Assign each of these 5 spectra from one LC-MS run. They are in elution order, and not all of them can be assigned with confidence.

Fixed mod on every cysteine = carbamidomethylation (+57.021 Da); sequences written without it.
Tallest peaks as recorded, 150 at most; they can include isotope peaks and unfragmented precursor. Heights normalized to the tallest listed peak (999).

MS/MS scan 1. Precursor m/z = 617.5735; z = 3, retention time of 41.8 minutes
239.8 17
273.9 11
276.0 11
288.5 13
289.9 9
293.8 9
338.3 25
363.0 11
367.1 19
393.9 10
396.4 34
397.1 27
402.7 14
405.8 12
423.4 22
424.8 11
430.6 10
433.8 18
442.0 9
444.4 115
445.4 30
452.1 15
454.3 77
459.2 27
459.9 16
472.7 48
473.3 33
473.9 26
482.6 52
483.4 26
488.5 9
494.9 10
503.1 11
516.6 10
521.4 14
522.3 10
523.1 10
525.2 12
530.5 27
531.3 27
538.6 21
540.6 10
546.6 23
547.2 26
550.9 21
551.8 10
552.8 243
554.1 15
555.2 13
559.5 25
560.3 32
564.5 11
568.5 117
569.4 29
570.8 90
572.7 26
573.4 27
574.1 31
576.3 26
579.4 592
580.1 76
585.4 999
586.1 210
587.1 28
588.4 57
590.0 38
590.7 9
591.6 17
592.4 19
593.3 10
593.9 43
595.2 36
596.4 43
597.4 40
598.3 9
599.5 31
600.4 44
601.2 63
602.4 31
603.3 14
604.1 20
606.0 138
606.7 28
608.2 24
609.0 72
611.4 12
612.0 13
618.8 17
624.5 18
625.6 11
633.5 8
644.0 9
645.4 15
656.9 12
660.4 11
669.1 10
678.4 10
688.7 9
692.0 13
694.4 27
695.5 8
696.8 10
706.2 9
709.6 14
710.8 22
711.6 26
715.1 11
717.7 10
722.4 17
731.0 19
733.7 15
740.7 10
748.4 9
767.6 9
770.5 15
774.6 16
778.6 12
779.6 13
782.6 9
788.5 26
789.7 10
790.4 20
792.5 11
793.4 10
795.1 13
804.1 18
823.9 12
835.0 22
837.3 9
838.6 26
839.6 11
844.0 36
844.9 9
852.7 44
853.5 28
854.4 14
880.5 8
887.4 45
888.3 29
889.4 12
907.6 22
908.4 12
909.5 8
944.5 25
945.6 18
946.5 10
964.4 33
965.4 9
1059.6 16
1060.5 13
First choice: RHS[Phospho]DTDDGPGM[Oxidation]YFEK (0.90); or RHSDT[Phospho]DDGPGM[Oxidation]YFEK (0.10)
These differ only in where the modification sits.
Calculated mass: 1849.6978 Da; Mass error: +0.4 ppm; Intensity explained: 24%; Precursor neutral mass: 1849.699 Da
Fragment assignments for the first candidate: 444.4 is y7(2+), 454.3 is b7(2+), 472.7 is y8(2+), 576.3 is b4, 579.4 is b5-98 or y10-17(2+), 586.1 is y4, 587.1 is y4+i, 694.4 is b6-98, 695.5 is b6-98+i, 887.4 is y7, 888.3 is y7+i, 944.5 is y8, 945.6 is y8+i, 964.4 is b8, 965.4 is b8+i

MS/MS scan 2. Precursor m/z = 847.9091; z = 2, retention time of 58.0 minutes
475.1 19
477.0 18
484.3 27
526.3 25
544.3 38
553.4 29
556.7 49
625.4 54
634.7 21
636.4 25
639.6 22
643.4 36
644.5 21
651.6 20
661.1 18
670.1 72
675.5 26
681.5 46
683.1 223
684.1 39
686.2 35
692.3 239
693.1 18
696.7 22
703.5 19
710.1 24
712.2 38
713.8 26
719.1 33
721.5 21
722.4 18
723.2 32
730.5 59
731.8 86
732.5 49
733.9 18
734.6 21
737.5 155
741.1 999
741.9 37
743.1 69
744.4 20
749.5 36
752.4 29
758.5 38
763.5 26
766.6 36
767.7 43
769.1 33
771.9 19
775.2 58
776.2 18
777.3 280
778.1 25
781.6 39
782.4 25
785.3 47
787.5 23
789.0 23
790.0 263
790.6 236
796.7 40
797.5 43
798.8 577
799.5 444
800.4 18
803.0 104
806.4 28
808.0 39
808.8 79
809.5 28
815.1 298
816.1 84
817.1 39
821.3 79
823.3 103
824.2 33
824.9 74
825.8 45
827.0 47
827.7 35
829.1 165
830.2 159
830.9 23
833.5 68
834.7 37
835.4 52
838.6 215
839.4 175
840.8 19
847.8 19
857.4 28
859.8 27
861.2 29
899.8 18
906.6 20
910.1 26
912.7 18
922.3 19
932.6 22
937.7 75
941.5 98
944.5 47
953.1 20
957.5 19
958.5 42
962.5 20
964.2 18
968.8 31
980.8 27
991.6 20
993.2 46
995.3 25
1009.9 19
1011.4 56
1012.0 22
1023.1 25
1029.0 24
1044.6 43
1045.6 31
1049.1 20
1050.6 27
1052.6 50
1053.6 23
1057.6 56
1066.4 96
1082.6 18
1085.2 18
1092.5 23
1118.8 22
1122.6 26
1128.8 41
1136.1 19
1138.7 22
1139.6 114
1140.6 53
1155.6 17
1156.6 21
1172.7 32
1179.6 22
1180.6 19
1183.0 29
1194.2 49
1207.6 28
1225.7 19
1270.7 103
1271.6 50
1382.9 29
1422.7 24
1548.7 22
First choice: VDPIMSDVTPTS[Phospho]PKK (0.90); or VDPIMSDVTPT[Phospho]SPKK (0.10)
These differ only in where the modification sits.
Calculated mass: 1693.7998 Da; Mass error: +2.3 ppm; Intensity explained: 26%; Precursor neutral mass: 1693.804 Da
Fragment assignments for the first candidate: 625.4 is b6-18, 639.6 is y6-98, 643.4 is b6, 692.3 is y13-98(2+) or y12(2+), 737.5 is y6, 741.1 is y13(2+), 758.5 is b7, 838.6 is y7, 857.4 is b8, 937.7 is y8, 958.5 is b9, 1052.6 is y9, 1053.6 is y9+i, 1138.7 is b11-18, 1139.6 is y10, 1140.6 is y10+i, 1156.6 is b11, 1172.7 is y11-98, 1225.7 is b12-98, 1270.7 is y11, 1271.6 is y11+i, 1382.9 is y13-98, 1548.7 is b14

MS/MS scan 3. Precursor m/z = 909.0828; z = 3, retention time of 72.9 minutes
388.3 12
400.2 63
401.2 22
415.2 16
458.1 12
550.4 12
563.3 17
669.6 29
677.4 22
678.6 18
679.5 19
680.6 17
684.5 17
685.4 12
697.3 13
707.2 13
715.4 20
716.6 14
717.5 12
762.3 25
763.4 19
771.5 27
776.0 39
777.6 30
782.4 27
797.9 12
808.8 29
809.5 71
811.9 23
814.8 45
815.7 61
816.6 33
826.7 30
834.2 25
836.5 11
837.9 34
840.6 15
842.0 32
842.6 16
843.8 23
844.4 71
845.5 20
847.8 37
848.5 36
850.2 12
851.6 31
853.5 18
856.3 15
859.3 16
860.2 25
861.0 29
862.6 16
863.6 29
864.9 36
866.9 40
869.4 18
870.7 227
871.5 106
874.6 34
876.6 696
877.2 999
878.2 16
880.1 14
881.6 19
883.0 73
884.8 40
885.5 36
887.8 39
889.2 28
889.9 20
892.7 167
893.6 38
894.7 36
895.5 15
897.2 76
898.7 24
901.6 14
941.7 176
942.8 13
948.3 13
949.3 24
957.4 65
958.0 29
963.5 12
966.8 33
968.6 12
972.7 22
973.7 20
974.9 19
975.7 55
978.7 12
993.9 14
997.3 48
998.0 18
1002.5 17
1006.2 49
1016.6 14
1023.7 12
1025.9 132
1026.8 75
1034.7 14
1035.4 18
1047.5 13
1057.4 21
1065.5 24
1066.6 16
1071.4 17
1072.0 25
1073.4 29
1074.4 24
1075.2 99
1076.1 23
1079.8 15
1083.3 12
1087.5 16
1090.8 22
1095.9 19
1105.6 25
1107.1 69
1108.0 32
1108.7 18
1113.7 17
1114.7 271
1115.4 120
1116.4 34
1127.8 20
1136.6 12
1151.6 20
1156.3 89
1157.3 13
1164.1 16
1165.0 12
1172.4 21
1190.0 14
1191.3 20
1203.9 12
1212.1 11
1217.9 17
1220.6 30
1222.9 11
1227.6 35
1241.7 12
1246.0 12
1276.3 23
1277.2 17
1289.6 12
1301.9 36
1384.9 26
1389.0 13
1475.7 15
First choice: SPTEYHEPVYANPFCRPVT[Phospho]PQR (0.99)
Calculated mass: 2724.2156 Da; Mass error: +4.0 ppm; Intensity explained: 29%; Precursor neutral mass: 2724.227 Da
Fragment assignments: 400.2 is y3, 401.2 is y3+i, 715.4 is b6, 777.6 is y6, 844.4 is b7, 845.5 is b7+i, 876.6 is prec-98(3+), 892.7 is y15-98(2+) or y14(2+), 941.7 is y15(2+), 1006.2 is y16(2+), 1025.9 is y17-98(2+), 1107.1 is y18-98(2+), 1114.7 is b19-98(2+), 1156.3 is y18(2+), 1220.6 is y19(2+)

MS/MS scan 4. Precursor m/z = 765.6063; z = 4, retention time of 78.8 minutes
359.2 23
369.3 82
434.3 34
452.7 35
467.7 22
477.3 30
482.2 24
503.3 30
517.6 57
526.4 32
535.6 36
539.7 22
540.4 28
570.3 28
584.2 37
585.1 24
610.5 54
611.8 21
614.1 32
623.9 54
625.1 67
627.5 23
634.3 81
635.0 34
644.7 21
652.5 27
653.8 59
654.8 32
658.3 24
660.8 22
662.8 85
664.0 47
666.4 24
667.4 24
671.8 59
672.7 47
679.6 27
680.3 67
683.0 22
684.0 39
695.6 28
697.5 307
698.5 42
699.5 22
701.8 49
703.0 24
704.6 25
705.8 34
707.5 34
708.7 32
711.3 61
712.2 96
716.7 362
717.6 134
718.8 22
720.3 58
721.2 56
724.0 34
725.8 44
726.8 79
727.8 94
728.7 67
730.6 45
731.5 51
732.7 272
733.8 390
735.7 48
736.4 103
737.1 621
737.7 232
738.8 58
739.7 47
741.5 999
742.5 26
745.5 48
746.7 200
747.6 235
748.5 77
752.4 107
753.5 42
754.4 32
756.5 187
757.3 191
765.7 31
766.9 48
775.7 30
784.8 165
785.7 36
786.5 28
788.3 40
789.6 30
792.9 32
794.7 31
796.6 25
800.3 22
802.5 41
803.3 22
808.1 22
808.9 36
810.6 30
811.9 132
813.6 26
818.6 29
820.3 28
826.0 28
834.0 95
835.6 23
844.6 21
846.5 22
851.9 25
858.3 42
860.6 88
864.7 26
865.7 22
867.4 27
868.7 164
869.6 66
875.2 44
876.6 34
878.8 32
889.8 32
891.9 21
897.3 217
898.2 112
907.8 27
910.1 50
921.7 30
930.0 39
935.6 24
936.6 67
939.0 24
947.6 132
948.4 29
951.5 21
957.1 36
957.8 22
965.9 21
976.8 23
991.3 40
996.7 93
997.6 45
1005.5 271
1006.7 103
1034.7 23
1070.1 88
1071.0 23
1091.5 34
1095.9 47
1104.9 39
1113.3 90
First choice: VRHFS[Phospho]QSEDTGNEVFGALHEEQPLPR (0.70); or VRHFSQS[Phospho]EDTGNEVFGALHEEQPLPR (0.25)
These differ only in where the modification sits.
Precursor neutral mass: 3058.396 Da
Fragment assignments for the first candidate: 369.3 is b6-98(2+), 634.3 is b10(2+), 662.8 is b11(2+), 697.5 is y12(2+), 741.5 is prec-98(4+), 746.7 is y13(2+), 834.0 is b14(2+), 868.7 is y15(2+) or y7, 897.3 is y16(2+), 947.6 is y17(2+), 1005.5 is y8, 1113.3 is y20(2+)

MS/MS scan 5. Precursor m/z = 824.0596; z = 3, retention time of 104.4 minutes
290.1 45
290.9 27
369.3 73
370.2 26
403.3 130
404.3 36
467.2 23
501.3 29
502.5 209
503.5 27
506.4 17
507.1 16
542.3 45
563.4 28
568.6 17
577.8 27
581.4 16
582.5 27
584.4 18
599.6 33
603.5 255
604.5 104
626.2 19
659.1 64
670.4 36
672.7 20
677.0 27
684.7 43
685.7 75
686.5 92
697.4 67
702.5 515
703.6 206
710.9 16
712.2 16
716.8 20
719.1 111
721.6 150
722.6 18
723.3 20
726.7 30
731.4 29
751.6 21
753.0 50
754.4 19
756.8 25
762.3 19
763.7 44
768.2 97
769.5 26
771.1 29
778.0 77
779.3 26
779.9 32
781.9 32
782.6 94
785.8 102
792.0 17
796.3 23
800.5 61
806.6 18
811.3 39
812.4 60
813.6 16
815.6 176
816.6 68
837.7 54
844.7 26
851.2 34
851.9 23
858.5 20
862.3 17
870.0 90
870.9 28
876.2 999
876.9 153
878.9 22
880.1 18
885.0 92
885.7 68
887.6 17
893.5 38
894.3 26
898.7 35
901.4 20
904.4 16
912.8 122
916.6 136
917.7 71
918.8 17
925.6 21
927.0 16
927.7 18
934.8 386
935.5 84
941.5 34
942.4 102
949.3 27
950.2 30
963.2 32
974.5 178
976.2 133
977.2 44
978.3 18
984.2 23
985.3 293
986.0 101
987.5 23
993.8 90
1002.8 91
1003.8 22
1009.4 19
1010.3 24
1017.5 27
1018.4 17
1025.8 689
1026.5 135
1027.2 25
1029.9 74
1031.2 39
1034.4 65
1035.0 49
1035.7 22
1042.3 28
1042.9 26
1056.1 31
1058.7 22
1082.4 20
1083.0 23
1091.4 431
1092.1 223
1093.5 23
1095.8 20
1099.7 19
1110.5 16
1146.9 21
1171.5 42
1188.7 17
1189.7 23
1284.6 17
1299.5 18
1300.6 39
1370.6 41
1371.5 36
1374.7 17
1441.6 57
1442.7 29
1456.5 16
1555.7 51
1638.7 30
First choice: LS[Phospho]SVTEDEDQDAALTIVTVLDR (0.40); or LSSVT[Phospho]EDEDQDAALTIVTVLDR (0.35); or LSS[Phospho]VTEDEDQDAALTIVTVLDR (0.20)
These differ only in where the modification sits.
Precursor neutral mass: 2469.157 Da
Fragment assignments for the first candidate: 369.3 is b4-98, 370.2 is b4-98+i, 403.3 is y3, 404.3 is y3+i, 467.2 is b4, 502.5 is y4, 503.5 is y4+i, 603.5 is y5, 604.5 is y5+i, 697.4 is b6, 702.5 is y6, 703.6 is y6+i, 721.6 is b13(2+), 812.4 is b7, 815.6 is y7, 816.6 is y7+i, 876.2 is b16-18(2+), 885.0 is b16(2+), 898.7 is y8-18, 916.6 is y8, 917.7 is y8+i, 934.8 is b17(2+), 941.5 is b8, 976.2 is b18-18(2+), 985.3 is b18(2+), 993.8 is y18-18(2+), 1002.8 is y18(2+), 1025.8 is b19-18(2+), 1029.9 is y9, 1042.3 is b20-98(2+), 1091.4 is b20(2+), 1095.8 is y20(2+), 1370.6 is b12, 1371.5 is b12+i, 1441.6 is b13, 1442.7 is b13+i

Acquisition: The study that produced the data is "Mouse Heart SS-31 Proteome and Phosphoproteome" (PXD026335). Species sampled: Mus musculus. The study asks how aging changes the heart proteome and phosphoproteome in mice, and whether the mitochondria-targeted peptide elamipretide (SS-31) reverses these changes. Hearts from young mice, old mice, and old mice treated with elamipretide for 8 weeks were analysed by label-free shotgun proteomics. Sample details: material: heart; extract: phosphopeptide enrichment (Fe-IMAC); method: LTQ Orbitrap Velos, CID ion trap MS/MS. Proteins were proteolysed with trypsin. Fragmentation used: CID. MS2 resolution: low (0.5 m/z tolerance).